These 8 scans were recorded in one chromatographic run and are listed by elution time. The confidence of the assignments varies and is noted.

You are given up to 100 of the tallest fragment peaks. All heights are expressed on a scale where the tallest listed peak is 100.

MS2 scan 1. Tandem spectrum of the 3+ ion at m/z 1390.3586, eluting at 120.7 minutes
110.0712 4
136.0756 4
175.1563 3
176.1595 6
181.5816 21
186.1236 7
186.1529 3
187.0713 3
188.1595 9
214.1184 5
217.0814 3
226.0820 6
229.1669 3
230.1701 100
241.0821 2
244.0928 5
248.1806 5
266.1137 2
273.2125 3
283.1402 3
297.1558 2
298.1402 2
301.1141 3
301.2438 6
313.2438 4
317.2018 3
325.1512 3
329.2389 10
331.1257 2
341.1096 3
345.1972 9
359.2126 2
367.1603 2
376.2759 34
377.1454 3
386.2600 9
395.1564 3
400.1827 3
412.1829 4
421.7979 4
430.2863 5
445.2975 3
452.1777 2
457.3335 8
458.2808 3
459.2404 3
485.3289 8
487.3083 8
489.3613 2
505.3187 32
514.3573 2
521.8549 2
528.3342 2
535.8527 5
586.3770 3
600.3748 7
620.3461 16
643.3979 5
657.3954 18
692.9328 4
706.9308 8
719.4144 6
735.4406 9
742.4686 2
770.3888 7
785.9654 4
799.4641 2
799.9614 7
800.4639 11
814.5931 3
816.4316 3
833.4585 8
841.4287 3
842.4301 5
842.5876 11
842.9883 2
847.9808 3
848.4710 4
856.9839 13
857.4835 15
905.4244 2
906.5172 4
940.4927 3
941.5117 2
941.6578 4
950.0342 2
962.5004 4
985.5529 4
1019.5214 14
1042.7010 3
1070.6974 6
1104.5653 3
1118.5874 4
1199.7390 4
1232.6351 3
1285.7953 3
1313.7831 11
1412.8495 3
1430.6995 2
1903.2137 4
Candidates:
- [TMT6plex]-VGVK[TMT6plex]VEENVGENVSENVGENVS[Phospho]ENVGENVDEK[TMT6plex] isolated at M+1, 0.95
Calculated monoisotopic mass: 4167.0465 Da
Marked peaks:
230.1701	whole tag
376.2759	y1
505.3187	y2
657.3954	b8^2
620.3461	y3
857.4835	b12^2 iso1
1019.5214	y7
856.9839	b12^2
842.5876	b4
800.4639	b11^2 iso1
1313.7831	b8
329.2389	b1
386.2600	b2
735.4406	b10^2
457.3335	a3
833.4585	y5
706.9308	b9^2
487.3083	y2-18
485.3289	b3
799.9614	b11^2
186.1236	NV-28 internal
600.3748	b7^2
301.2438	a1
1070.6974	b6
226.0820	EN-18 internal
719.4144	y4
214.1184	NV internal
244.0928	EN internal
535.8527	b6^2
421.7979	b4^2
906.5172	b13^2
848.4710	b12-17^2
941.6578	b5
1118.5874	y8
962.5004	y6
1199.7390	b7
586.3770	K[TMT6plex]VE internal
301.1141	GEN internal
1285.7953	a8
847.9808	b12-18^2
1232.6351	y9
217.0814	SE internal
814.5931	a4
187.0713	GE internal
1412.8495	b9
816.4316	y5-17
400.1827	ENVG internal
1042.7010	a6
514.3573	GVK[TMT6plex] internal
331.1257	SEN internal
941.5117	b14-17^2
1430.6995	y11-98
950.0342	b14^2

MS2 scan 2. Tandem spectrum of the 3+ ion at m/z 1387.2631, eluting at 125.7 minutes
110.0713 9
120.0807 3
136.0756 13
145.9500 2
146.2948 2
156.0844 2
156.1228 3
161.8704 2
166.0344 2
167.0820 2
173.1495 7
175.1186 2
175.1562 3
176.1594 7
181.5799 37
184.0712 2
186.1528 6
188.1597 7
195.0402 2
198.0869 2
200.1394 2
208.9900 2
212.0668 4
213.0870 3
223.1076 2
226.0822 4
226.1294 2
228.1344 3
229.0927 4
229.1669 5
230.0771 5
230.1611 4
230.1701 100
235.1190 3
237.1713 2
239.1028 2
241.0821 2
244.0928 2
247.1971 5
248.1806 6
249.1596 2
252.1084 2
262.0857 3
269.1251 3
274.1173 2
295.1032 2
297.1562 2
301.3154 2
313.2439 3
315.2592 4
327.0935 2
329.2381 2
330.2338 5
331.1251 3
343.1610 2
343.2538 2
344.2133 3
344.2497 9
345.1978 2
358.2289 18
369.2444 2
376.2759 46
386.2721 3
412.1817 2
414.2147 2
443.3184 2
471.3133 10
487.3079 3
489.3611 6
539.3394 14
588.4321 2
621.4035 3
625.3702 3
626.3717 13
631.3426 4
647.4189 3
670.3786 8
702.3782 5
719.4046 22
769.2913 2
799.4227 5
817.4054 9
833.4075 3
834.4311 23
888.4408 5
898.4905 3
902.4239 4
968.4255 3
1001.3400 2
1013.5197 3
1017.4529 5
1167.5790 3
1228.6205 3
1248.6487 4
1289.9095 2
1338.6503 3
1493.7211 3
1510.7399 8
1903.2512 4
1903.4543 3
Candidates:
- [TMT6plex]-QIC[Carbamidomethyl]SDS[Phospho]DTYTYNNM[Oxidation]NNNDVENITNDVEMYK[TMT6plex] isolated at M+1, 0.40
- [TMT6plex]-QIC[Carbamidomethyl]SDSDTY[Phospho]TYNNM[Oxidation]NNNDVENITNDVEMYK[TMT6plex] isolated at M+1, 0.20
- [TMT6plex]-QIC[Carbamidomethyl]SDSDT[Phospho]YTYNNM[Oxidation]NNNDVENITNDVEMYK[TMT6plex] isolated at M+1, 0.10
- [TMT6plex]-QIC[Carbamidomethyl]SDSDTYTY[Phospho]NNM[Oxidation]NNNDVENITNDVEMYK[TMT6plex] isolated at M+1, 0.05
Marked peaks under the best match:
230.1701	whole tag
376.2759	y1
358.2289	b1
539.3394	y2
136.0756	Imm-Y
471.3133	b2
670.3786	y3
1017.4529	b7-98
799.4227	y4
330.2338	a1
631.3426	b3
902.4239	b6-98
331.1251	TND internal
1013.5197	y6
898.4905	y5
833.4075	b5
443.3184	a2
343.1610	VEN internal

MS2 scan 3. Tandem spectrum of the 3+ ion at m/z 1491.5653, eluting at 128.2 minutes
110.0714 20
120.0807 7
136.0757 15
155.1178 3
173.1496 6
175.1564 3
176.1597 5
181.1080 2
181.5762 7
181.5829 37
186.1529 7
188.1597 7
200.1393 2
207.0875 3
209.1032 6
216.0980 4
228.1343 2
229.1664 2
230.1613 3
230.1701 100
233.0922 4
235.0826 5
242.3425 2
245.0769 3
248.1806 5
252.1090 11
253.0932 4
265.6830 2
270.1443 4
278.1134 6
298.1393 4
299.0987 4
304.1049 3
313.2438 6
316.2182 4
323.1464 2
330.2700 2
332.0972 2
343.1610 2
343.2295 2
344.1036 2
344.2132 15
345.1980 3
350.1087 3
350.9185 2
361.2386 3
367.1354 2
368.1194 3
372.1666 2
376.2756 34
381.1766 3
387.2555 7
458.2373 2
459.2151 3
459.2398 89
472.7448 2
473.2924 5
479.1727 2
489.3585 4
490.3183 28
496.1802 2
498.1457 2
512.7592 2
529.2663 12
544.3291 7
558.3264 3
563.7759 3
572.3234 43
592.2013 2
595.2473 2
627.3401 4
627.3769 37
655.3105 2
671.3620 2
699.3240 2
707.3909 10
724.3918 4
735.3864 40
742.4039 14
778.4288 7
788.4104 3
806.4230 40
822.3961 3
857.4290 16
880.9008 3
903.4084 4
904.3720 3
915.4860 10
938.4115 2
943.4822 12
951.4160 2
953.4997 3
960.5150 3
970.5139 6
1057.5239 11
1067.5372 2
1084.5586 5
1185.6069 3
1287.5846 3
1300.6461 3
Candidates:
- [TMT6plex]-NDIYAHNC[Carbamidomethyl]S[Phospho]NS[Phospho]DEDS[Phospho]IYNYFS[Phospho]DNTNIDDHNK[TMT6plex], 0.15
- [TMT6plex]-NDIYAHNC[Carbamidomethyl]S[Phospho]NS[Phospho]DEDSIYNY[Phospho]FS[Phospho]DNTNIDDHNK[TMT6plex], 0.10
- [TMT6plex]-NDIYAHNC[Carbamidomethyl]S[Phospho]NSDEDS[Phospho]IYNY[Phospho]FS[Phospho]DNTNIDDHNK[TMT6plex], 0.10
- [TMT6plex]-NDIYAHNC[Carbamidomethyl]S[Phospho]NS[Phospho]DEDSIY[Phospho]NYFS[Phospho]DNTNIDDHNK[TMT6plex], 0.10
Marked peaks under the best match:
230.1701	whole tag
459.2398	b2
572.3234	b3
806.4230	b5
735.3864	b4
627.3769	y3
376.2756	y1
490.3183	y2
110.0714	Imm-H
857.4290	y5
136.0757	Imm-Y
344.2132	b1
742.4039	y4
943.4822	b6
529.2663	b7^2
1057.5239	b7
252.1090	HN internal
915.4860	a6
707.3909	a4
120.0807	Imm-F
544.3291	a3
778.4288	a5
209.1032	AH internal
970.5139	y6
278.1134	YN internal
473.2924	y2-17
1084.5586	y7
253.0932	DH internal
724.3918	y4-18
316.2182	a1
216.0980	NT internal
1185.6069	y8
368.1194	DDH internal
788.4104	b5-18
245.0769	DE internal
200.1393	NI-28 internal
372.1666	YAH internal
1067.5372	y7-17
699.3240	y10-17^2
228.1343	NI internal
367.1354	DHN internal
323.1464	AHN internal
181.1080	AH-28 internal
343.1610	NID internal

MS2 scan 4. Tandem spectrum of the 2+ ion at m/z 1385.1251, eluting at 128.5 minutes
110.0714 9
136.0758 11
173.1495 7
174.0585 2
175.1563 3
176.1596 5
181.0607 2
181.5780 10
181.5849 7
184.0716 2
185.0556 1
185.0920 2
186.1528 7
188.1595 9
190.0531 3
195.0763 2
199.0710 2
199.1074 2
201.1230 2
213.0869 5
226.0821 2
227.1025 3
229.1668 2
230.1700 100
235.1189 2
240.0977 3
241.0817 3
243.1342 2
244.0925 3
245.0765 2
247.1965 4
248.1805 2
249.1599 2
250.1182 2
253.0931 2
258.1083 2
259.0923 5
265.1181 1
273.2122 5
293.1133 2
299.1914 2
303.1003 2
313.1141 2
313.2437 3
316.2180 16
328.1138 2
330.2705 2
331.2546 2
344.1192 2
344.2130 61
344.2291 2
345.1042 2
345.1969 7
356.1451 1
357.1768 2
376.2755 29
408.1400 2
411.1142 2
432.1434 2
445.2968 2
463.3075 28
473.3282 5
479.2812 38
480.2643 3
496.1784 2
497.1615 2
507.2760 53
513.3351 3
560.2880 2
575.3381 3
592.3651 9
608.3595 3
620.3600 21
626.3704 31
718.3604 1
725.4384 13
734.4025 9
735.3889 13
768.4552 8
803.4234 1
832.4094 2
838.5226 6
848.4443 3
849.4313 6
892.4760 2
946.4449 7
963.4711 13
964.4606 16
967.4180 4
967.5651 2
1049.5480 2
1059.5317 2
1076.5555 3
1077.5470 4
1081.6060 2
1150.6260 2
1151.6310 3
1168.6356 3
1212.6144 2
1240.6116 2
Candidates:
- [TMT6plex]-NYIN[Deamidated]NDLY[Phospho]S[Phospho]NSNELVYSK[TMT6plex], 0.65
- [TMT6plex]-NYINN[Deamidated]DLY[Phospho]S[Phospho]NSNELVYSK[TMT6plex], 0.15
- [TMT6plex]-NYINNDLY[Phospho]S[Phospho]N[Deamidated]SNELVYSK[TMT6plex], 0.05
Marked peaks under the best match:
230.1700	whole tag
344.2130	b1
507.2760	b2
479.2812	a2
626.3704	y3
376.2755	y1
463.3075	y2
620.3600	b3
964.4606	b6
316.2180	a1
735.3889	b4
725.4384	y4
136.0758	Imm-Y
592.3651	a3
946.4449	b6-18
838.5226	y5
849.4313	b5
1077.5470	b7
608.3595	y3-18
1151.6310	y8-18 iso1
244.0925	NE internal
1168.6356	y8
345.1042	N[Deamidated]ND internal
445.2968	y2-18
357.1768	NEL internal
226.0821	NE-18 internal
967.5651	y6
1150.6260	y8-18
1059.5317	b7-18
832.4094	b5-17
243.1342	EL internal
1081.6060	y7
1049.5480	a7
718.3604	b4-17

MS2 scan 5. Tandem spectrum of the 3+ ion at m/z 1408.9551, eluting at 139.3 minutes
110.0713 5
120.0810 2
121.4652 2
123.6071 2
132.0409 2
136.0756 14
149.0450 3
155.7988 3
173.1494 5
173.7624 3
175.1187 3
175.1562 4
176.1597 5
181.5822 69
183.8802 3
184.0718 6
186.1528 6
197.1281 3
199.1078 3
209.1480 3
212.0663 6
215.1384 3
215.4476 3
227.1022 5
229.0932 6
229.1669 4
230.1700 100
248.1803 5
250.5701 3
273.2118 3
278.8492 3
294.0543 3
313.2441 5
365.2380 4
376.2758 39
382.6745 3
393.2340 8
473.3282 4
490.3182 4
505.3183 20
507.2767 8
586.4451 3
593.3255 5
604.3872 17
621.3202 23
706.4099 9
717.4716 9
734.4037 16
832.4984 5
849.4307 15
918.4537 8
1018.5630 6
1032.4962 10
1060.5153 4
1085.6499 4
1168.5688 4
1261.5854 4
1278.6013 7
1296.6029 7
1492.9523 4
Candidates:
- [TMT6plex]-YNNIDS[Phospho]NYTIYNNNNDDDDDYVELDADIVEK[TMT6plex] isolated at M+1, 0.45
- [TMT6plex]-YNNIDSNYT[Phospho]IYNNNNDDDDDYVELDADIVEK[TMT6plex] isolated at M+1, 0.20
- [TMT6plex]-YNNIDSNYTIYNNNNDDDDDY[Phospho]VELDADIVEK[TMT6plex] isolated at M+1, 0.10
- [TMT6plex]-YNNIDSNYTIY[Phospho]NNNNDDDDDYVELDADIVEK[TMT6plex] isolated at M+1, 0.05
Marked peaks under the best match:
230.1700	whole tag
376.2758	y1
621.3202	b3
505.3183	y2
604.3872	y3
734.4037	b4
849.4307	b5
136.0756	Imm-Y
1032.4962	b7-98
706.4099	a4
717.4716	y4
393.2340	b1
507.2767	b2
918.4537	b6-98
1296.6029	b9-98
1018.5630	y7
593.3255	a3
832.4984	y5
365.2380	a1

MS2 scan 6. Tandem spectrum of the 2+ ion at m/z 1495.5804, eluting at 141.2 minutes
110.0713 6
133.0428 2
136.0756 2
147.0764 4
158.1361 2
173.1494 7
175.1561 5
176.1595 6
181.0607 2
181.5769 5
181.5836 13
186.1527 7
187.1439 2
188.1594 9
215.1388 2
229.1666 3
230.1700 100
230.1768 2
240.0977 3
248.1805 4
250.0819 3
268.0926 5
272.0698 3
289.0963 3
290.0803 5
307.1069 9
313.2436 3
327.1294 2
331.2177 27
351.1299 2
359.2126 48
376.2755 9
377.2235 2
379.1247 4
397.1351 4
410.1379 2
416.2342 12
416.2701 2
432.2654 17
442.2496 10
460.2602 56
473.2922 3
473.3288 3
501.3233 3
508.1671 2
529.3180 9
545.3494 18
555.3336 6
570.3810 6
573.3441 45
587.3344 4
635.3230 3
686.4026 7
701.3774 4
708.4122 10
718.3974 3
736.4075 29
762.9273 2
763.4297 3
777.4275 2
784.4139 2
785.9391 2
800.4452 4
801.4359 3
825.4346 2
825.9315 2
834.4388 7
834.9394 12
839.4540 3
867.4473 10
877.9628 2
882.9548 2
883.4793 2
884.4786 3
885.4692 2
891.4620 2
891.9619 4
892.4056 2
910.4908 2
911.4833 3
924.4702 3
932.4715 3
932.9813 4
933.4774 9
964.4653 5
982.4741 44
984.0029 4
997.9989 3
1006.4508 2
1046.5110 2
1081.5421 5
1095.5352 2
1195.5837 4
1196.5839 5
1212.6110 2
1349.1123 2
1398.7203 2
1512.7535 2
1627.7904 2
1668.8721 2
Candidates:
- [TMT6plex]-ETLYMDVNK[TMT6plex]DNT[Phospho]ES[Phospho]S[Phospho]EEC[Carbamidomethyl]Q, 0.95
Calculated monoisotopic mass: 2989.1454 Da
Marked peaks:
230.1700	whole tag
460.2602	b2
359.2126	b1
573.3441	b3
982.4741	b6
736.4075	b4
331.2177	a1
545.3494	a3
432.2654	a2
834.9394	b10^2 iso1
708.4122	a4
442.2496	b2-18
867.4473	b5
307.1069	y2
834.4388	b10^2
686.4026	DVNK[TMT6plex] internal
555.3336	b3-18
290.0803	y2-17
1081.5421	b7
964.4653	b6-18
1196.5839	b8 iso1
1195.5837	b8
932.9813	b12-98^2
587.3344	NK[TMT6plex]D internal
891.9619	b11^2 iso1
147.0764	y1
701.3774	NK[TMT6plex]DN internal
289.0963	y2-18
839.4540	a5
718.3974	b4-18
473.2922	K[TMT6plex]D internal
136.0756	Imm-Y
410.1379	YMD internal
215.1388	TL internal
825.9315	b10-17^2
891.4620	b11^2
187.1439	TL-28 internal
882.9548	b11-17^2
133.0428	Imm-C(cam)
825.4346	b10-18^2

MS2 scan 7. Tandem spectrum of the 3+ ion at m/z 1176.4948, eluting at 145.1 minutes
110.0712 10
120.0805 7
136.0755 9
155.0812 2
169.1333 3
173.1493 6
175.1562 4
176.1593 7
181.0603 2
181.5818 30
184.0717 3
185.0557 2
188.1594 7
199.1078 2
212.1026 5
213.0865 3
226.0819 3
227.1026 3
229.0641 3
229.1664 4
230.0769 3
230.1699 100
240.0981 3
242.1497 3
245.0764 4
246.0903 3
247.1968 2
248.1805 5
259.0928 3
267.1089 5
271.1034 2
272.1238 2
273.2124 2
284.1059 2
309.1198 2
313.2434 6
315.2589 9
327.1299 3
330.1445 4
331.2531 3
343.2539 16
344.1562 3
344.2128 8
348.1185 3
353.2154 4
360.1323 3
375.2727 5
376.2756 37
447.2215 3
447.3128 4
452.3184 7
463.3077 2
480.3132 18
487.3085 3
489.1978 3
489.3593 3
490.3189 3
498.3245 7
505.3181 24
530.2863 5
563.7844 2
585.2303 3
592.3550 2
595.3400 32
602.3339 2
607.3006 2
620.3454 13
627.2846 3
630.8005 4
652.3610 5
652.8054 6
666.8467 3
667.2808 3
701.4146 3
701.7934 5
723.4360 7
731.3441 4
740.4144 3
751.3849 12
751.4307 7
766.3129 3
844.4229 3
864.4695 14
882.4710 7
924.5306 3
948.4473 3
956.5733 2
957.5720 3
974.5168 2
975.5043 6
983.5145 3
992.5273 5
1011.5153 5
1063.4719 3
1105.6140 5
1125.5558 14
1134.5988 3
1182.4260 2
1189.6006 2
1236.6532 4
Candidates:
- [TMT6plex]-LHN[Deamidated]GVMENS[Phospho]T[Phospho]MNDDDNNMLQLMDEK[TMT6plex], 0.90
Calculated monoisotopic mass: 3526.4569 Da
Marked peaks:
230.1699	whole tag
376.2756	y1
595.3400	b3
505.3181	y2
480.3132	b2
343.2539	b1
1125.5558	b8
864.4695	y5
620.3454	y3
751.3849	y4
110.0712	Imm-H
315.2589	a1
751.4307	b5
723.4360	a5
452.3184	a2
882.4710	b6
975.5043	y6-17
1105.6140	y7
1011.5153	b7
992.5273	y6
652.3610	b4
1236.6532	y8
487.3085	y2-18
983.5145	a7
489.1978	LMDE internal
666.8467	y9-18^2
360.1323	NNM internal
602.3339	y3-18
974.5168	y6-18
272.1238	N[Deamidated]GV internal

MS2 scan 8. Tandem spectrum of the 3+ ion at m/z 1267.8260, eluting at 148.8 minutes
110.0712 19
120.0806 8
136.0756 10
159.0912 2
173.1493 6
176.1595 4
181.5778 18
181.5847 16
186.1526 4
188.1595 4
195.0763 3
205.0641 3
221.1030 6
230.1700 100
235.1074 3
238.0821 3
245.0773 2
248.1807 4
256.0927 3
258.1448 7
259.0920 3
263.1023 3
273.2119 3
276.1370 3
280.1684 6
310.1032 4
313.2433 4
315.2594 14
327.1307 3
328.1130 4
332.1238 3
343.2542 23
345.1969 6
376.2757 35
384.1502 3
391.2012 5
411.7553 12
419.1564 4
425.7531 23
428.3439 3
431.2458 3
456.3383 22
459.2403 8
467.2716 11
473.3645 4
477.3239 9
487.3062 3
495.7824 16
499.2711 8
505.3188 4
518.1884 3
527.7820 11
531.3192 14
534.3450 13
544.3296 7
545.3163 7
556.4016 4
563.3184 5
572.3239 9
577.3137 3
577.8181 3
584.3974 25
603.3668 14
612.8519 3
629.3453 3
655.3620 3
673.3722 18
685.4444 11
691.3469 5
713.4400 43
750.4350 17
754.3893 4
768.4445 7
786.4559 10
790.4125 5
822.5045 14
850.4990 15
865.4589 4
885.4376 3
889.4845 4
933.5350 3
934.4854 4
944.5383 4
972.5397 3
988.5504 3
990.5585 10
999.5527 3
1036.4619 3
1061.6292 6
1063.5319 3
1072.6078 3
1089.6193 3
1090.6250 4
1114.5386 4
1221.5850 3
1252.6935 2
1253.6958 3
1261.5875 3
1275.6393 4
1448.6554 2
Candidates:
- [TMT6plex]-IIQEHM[Oxidation]GVY[Phospho]ASDFDEGEES[Phospho]ES[Phospho]DFS[Phospho]GTK[TMT6plex], 0.30
- [TMT6plex]-IIQEHM[Oxidation]GVYAS[Phospho]DFDEGEES[Phospho]ES[Phospho]DFS[Phospho]GTK[TMT6plex], 0.25
- [TMT6plex]-IIQEHM[Oxidation]GVY[Phospho]AS[Phospho]DFDEGEESES[Phospho]DFS[Phospho]GTK[TMT6plex], 0.20
- [TMT6plex]-IIQEHM[Oxidation]GVY[Phospho]AS[Phospho]DFDEGEES[Phospho]ESDFS[Phospho]GTK[TMT6plex], 0.15
Marked peaks under the best match:
230.1700	whole tag
713.4400	b4
376.2757	y1
584.3974	b3
343.2542	b1
425.7531	b5^2
456.3383	b2
110.0712	Imm-H
750.4350	y5-98
850.4990	b5
315.2594	a1
822.5045	a5
603.3668	y4-98
534.3450	y3
527.7820	b7^2
685.4444	a4
990.5585	b7-64
136.0756	Imm-Y
477.3239	y2
120.0806	Imm-F
499.2711	b6^2
1090.6250	b8-64 iso1
865.4589	y6-98
556.4016	a3
428.3439	a2
1089.6193	b8-64
577.8181	b8^2 iso1
577.3137	b8^2
933.5350	b6-64

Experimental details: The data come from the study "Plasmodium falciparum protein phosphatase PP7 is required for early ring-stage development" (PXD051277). The specimen is from Plasmodium falciparum 3D7. Experimental condition: strain: 3D7 DiCre PP7-HA:loxP; material: schizonts (saponin-lysed parasite pellet); medium: RPMI 1640 with Albumax II in human erythrocytes; extract: SMOAC phosphopeptide enrichment, basic reversed-phase fractionation; tmt channels: vehicle (DMSO) vs rapamycin-induced PP7 disruption, 5 each; fraction: fraction 4. Digested with trypsin. These are HCD spectra acquired on Orbitrap Eclipse.